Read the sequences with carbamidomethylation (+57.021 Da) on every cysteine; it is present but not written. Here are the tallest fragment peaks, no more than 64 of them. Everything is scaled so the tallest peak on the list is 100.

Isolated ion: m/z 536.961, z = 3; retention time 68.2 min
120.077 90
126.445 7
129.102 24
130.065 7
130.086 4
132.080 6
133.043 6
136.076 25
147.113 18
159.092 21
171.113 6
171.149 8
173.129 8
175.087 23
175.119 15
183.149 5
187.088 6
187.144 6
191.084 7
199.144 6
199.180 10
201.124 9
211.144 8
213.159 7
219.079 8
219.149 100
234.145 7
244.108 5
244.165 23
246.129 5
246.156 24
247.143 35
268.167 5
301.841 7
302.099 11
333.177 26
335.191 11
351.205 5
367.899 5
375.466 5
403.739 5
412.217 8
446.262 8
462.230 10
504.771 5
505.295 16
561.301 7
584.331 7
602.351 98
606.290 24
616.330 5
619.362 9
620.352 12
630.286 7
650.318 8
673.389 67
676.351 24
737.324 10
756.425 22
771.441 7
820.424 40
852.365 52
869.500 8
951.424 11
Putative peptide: FVLSGATLM(+15.99)APGLTSK
Probability correct: 99%
Modifications: oxidation on M9 | Theoretical neutral mass: 1607.8593 Da | Intensity explained: 49% | Backbone bonds with an ion: 8 of 15 | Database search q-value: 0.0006 | From protein: Translation machinery-associated protein 20 (SMACR_03761, A0A8S8ZH57) | Species: Sordaria macrospora | Measured neutral mass: 1607.861 Da
Fragment ions: y1-18 (129.102) | y1-17 (130.086) | y1 (147.113) | y3-18^2 (159.092) | int GL (171.113) | int LS-28 (173.129) | int M(+15.99)A-28 (191.084) | int LS (201.124) | int VL (213.159) | int M(+15.99)A (219.079) | a2 (219.149) | y2 (234.145) | b2 (247.143) | int PGL (268.167) | y3 (335.191) | y5 (505.295) | y6 (602.351) | y13-18^2 (616.330) | y7 (673.389) | y8-64 (756.425) | b8-18 (771.441) | y8 (820.424)
Apparently also in the isolation window: GWDEGLVDMCIGEK, 3+, precursor 536.91. Ions: b2 (244.108) | y3 (333.177) | y4 (446.262) | y5 (606.290) | y7 (852.365) | y8 (951.424)

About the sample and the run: The biological material was derived from Sordaria macrospora. Sample conditions: strain: R19027 (wild type); genotype: wild type; genome: PRJNA391581; material: mycelium; time: 7 days; medium: BMM liquid medium; method: trypsin digestion, pH 8. The digest was prepared with trypsin.